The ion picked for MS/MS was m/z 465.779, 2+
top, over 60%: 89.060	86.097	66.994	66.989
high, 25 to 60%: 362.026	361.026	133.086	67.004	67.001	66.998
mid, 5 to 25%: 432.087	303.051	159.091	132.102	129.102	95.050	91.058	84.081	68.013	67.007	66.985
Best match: KGDRVVTR (60%)
Peaks accounted for: 84.081 (imm K-NH3)

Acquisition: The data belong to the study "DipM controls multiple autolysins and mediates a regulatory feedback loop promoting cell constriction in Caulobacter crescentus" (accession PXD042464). The sample analysed here came from Caulobacter vibrioides. Sample details: strain: NA1000 derivative; material: cells; extract: anti-FLAG co-immunoprecipitation after formaldehyde crosslinking. Protein cleavage by trypsin. Fragmentation was carried out by HCD, with Q Exactive Plus as the instrument.